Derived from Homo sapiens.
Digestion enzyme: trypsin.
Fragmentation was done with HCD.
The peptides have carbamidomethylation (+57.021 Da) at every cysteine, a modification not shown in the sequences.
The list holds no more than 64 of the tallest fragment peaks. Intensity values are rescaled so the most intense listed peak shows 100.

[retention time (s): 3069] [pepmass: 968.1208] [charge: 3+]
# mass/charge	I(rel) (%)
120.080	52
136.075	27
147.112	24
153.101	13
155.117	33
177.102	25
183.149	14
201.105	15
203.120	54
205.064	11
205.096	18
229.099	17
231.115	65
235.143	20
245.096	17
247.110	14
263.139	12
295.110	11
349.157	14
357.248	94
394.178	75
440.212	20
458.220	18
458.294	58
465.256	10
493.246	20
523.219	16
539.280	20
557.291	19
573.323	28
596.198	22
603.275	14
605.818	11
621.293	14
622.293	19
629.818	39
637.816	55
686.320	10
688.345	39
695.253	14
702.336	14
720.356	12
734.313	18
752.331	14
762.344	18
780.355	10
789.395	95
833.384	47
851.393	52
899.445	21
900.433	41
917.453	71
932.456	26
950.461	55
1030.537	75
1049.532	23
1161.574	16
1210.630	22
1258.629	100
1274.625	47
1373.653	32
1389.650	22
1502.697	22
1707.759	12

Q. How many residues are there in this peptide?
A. The peptide has 26 residues.

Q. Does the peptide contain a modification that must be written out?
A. Yes - oxidation on M11.

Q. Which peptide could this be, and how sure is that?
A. VMYVEGTAVVM(+15.99)GFEDPMLQTDDTPIK
ID confidence: 99%

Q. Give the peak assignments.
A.
y(1): 147.11
y(3): 357.25
y(4): 458.29
y(5): 573.32
y(6): 688.35
y(7): 789.40
y(8): 917.45
y(9): 1030.54
y(10): 1161.57
y(11): 1258.63
y(11)++: 629.82
y(12): 1373.65
y(13): 1502.70
b(2): 231.12
b(3): 394.18
b(4): 493.25
b(5): 622.29
b(7): 780.36
b(8): 851.39
b(9): 950.46
b(10): 1049.53
y(8)-H2O: 899.45
y(8)-NH3: 900.43
b(7)-H2O: 762.34
b(8)-H2O: 833.38
b(9)-H2O: 932.46
a(2): 203.12
int(GF-CO): 177.10
int(PM-CO): 201.11
int(M(+15.99)G): 205.06
int(GF): 205.10
int(PM): 229.10
int(YV-CO): 235.14
int(VM(+15.99)): 247.11
int(YV): 263.14
int(MY): 295.11
int(LQTD): 458.22
int(MYVE): 523.22
imm. F: 120.08
imm. Y: 136.08

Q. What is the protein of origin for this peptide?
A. Ubiquitin carboxyl-terminal hydrolase MINDY-3 (MINDY3, Q9H8M7), residues 397 to 422.

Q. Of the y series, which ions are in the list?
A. y1, y3, y4, y5, y6, y7, y8, y9, y10, y11, y12 and y13.

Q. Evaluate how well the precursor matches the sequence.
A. The calculated m/z equals 968.1235; accordingly, the error equals -2.8 ppm.

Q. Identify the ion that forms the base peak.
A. You are looking at y(11) at m/z 1258.629, which corresponds to the last 11 residues (PMLQTDDTPIK), charge 1+.